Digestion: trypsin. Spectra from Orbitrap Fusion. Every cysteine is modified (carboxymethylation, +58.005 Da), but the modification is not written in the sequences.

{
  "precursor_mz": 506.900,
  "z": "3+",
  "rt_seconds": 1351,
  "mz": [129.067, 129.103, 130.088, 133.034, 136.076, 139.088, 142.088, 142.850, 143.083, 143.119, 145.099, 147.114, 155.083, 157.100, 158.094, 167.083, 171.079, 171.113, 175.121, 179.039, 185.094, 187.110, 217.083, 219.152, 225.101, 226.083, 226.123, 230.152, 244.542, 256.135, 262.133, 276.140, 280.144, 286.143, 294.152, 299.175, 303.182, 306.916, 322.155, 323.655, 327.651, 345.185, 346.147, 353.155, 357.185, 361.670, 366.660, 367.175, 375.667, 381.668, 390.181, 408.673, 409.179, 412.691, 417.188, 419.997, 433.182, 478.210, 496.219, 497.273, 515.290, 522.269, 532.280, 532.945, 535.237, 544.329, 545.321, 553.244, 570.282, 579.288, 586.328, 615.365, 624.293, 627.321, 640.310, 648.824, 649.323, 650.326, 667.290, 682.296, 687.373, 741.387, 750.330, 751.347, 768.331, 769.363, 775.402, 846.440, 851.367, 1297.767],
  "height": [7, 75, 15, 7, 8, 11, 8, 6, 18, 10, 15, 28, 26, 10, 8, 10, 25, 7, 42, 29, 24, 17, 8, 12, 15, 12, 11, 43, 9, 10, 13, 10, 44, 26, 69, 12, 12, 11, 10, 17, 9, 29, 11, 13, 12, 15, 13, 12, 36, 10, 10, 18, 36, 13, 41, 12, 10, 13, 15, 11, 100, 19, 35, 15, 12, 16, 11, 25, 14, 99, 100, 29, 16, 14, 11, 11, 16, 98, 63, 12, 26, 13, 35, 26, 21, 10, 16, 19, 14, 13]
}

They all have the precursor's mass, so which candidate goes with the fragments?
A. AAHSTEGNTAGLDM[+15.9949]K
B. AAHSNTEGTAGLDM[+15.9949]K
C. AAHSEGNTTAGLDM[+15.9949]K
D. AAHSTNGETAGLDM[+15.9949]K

Select C (AAHSEGNTTAGLDM[+15.9949]K). Compare the matched b and y ions: 11 for A, 10 for B, 13 for C and 10 for D.

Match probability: 0.99
Fragment matches:
- y1-H2O, 129.103
- y1-NH3, 130.088
- b2, 143.083
- y1, 147.114
- y2-CH4SO, 230.152
- b3-H2O, 262.133
- y2-H2O, 276.140
- b3, 280.144
- internal GLD, 286.143
- y2, 294.152
- b4, 367.175
- b8-H2O++, 375.667
- y3, 409.179
- internal GLDM[+15.9949], 433.182
- b5-H2O, 478.210
- b5, 496.219
- y5-CH4SO, 515.290
- y4, 522.269
- b6-H2O, 535.237
- b6, 553.244
- y5, 579.288
- y6-CH4SO, 586.328
- y6, 650.326
- b7, 667.290
- y7-CH4SO, 687.373
- b8-H2O, 750.330
- b8, 768.331
- b9-H2O, 851.367